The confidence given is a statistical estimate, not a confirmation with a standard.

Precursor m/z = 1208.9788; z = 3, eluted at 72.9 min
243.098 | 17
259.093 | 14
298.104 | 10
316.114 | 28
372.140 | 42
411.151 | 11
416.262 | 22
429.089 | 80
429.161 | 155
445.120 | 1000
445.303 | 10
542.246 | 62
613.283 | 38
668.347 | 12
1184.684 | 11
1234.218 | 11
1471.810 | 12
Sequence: (ac)-AEEGIAAGGVM(ox)DVNTALQEVLK(itraq8)TALIHDGLAR [60%]; else other [40%]
Ion assignments:
mz,ion
416.262,y4
668.347,y6
243.098,b2
372.140,b3
429.161,b4
542.246,b5
613.283,b6
411.151,b4-H2O
298.104,internal-EEG-H2O
316.114,internal-EEG

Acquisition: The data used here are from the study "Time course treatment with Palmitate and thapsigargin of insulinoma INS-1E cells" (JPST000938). This one is from Rattus rattus. For digestion, trypsin was used. Tandem mass spectra were obtained on LTQ Orbitrap Velos by means of HCD fragmentation.